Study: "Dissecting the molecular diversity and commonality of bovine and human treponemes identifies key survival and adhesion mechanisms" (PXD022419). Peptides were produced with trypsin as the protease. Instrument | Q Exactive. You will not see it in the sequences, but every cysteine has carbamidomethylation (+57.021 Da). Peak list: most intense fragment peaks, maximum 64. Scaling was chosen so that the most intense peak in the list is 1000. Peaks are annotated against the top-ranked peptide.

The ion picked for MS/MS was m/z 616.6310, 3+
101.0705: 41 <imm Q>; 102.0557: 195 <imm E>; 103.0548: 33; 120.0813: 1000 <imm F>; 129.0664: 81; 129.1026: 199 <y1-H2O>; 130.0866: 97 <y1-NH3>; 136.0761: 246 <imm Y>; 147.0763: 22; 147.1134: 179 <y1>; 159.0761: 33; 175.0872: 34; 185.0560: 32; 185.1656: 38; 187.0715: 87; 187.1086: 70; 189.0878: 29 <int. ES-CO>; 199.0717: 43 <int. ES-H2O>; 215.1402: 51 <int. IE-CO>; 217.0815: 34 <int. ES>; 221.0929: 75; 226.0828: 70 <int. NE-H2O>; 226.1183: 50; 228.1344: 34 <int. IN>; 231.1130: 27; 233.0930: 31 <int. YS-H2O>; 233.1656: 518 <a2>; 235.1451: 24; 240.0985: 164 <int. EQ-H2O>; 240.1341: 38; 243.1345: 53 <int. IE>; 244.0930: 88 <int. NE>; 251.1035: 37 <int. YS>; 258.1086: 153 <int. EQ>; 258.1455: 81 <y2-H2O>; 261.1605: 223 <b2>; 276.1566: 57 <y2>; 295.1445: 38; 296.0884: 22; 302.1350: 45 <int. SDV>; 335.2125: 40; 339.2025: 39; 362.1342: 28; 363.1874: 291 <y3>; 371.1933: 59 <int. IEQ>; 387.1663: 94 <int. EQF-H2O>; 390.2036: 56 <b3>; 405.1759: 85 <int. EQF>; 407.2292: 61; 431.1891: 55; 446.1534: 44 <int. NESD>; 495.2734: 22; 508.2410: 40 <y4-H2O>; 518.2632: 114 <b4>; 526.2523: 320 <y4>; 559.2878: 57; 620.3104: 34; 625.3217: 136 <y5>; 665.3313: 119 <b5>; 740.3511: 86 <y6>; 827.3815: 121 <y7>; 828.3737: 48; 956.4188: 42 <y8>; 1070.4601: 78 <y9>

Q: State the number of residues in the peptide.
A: It contains 15 residues.

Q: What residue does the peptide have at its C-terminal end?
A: That is lysine (K).

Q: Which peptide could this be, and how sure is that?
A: FIEQFINESDVYSEK - 99%

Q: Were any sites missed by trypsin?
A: Missed sites: 0.

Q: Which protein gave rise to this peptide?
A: Arginine deiminase (arcA, A0AA87TEY8, Treponema medium), residues 85 to 99.

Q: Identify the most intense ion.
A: The peak at m/z 120.0813 comes from imm F, that is, the immonium ion of phenylalanine.